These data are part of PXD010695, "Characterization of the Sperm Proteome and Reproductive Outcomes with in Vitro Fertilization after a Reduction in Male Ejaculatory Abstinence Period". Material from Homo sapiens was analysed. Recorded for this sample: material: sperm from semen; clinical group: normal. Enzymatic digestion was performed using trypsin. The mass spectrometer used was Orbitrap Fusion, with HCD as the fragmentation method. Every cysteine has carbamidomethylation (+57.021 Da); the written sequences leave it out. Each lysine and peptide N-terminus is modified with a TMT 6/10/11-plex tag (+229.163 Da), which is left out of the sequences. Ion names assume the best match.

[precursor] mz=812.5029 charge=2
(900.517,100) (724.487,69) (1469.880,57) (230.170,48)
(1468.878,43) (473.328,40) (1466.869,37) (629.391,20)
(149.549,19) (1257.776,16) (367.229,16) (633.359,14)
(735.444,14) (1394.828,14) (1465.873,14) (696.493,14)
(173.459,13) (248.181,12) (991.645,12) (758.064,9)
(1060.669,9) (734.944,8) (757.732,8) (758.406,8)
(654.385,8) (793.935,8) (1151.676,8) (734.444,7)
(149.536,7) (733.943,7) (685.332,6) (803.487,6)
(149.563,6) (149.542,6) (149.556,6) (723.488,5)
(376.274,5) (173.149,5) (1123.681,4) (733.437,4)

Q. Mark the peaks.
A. y1 376.274, y2 473.328, y3 633.359, y6 900.517, y7 1257.776, y7++ 629.391, b1 367.229, b2 724.487, b5 991.645, b6 1151.676, a2 696.493, a6 1123.681, intact tag 230.170

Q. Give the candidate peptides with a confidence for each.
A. HKPGLCPK [99%]

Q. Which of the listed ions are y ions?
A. y1, y2, y3, y6 and y7.

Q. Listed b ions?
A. b1, b2, b5 and b6.